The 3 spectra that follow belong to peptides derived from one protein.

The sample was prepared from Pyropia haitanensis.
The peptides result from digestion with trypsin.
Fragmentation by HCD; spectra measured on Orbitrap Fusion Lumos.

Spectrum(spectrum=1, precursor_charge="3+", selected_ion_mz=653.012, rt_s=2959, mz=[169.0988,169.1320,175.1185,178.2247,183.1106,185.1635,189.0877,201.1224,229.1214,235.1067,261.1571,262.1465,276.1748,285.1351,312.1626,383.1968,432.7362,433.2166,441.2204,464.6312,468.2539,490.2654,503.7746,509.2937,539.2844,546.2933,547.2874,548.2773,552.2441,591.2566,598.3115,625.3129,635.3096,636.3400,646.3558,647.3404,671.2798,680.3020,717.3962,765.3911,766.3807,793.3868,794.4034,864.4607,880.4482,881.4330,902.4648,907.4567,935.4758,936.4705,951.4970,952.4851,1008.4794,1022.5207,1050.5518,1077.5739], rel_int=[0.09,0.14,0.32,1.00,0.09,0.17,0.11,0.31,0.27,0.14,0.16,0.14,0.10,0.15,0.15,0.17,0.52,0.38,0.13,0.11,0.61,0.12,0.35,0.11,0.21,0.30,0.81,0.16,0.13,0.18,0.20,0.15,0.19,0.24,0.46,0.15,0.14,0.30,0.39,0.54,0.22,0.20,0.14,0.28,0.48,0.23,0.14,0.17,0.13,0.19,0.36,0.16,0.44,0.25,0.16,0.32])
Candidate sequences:
1. RPADPVEVAAAYAVGVESR | 99%
Annotated peaks: 169.0988 [internal-PA]; 175.1185 [y1+]; 201.1224 [internal-VE-CO]; 229.1214 [internal-VE]; 235.1067 [internal-AY]; 262.1465 [y2+]; 383.1968 [b7++]; 432.7362 [b8++]; 468.2539 [b9++]; 490.2654 [y4+]; 503.7746 [b10++]; 539.2844 [b11++]; 547.2874 [y5+]; 636.3400 [b6+]; 646.3558 [y6+]; 647.3404 [p-NH3+++]; 717.3962 [y7+]; 765.3911 [b7+]; 864.4607 [b8+]; 880.4482 [y8+]; 951.4970 [y9+]; 1022.5207 [y10+]; 1077.5739 [b11+]

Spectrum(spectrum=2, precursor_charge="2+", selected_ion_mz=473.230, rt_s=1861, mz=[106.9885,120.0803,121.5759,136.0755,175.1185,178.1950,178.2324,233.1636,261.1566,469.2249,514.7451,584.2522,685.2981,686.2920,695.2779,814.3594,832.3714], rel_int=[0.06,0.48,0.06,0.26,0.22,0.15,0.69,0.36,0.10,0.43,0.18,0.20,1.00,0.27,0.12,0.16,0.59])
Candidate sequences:
1. IFTDYMR | 99%
Annotated peaks: 120.0803 [imm(F)]; 136.0755 [imm(Y)]; 175.1185 [y1+]; 233.1636 [a2+]; 261.1566 [b2+]; 469.2249 [y3+]; 584.2522 [y4+]; 685.2981 [y5+]; 814.3594 [y6-H2O+]; 832.3714 [y6+]

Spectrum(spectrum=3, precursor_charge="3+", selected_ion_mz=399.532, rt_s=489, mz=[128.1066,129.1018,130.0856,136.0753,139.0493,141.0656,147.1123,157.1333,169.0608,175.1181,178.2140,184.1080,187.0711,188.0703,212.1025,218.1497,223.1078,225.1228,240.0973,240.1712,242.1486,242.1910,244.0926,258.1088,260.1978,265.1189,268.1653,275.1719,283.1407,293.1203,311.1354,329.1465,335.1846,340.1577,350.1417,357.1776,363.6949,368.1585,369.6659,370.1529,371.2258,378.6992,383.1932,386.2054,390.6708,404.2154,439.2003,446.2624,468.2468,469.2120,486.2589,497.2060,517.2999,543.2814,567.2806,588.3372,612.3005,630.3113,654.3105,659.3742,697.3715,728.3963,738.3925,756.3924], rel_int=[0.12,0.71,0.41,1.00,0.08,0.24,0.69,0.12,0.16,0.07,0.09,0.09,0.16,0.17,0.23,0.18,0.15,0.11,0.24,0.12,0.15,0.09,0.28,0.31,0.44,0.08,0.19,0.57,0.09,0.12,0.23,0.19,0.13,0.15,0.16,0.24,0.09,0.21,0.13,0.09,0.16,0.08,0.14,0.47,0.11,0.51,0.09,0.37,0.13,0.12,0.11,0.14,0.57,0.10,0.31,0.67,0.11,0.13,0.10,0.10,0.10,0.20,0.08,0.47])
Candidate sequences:
1. KLEN(deam)GSYEGAK | 98%
Annotated peaks: 129.1018 [y1-H2O+]; 130.0856 [y1-NH3+]; 136.0753 [imm(Y)]; 147.1123 [y1+]; 218.1497 [y2+]; 240.0973 [internal-EGA-H2O]; 242.1910 [b2+]; 258.1088 [internal-EGA]; 275.1719 [y3+]; 371.2258 [b3+]; 386.2054 [y4-H2O+]; 404.2154 [y4+]; 468.2468 [b4-H2O+]; 486.2589 [b4+]; 543.2814 [b5+]; 567.2806 [y5+]; 612.3005 [b6-H2O+]; 630.3113 [b6+]; 654.3105 [y6+]

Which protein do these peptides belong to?
Uncharacterized protein (I4F81_011448, A0ACC3CFC2, Pyropia yezoensis).

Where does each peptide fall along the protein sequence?
IFTDYMR (508-514), RPADPVEVAAAYAVGVESR (564-582), KLENGSYEGAK (597-607).

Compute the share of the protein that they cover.
Sequence coverage: 37/733 residues, 5%.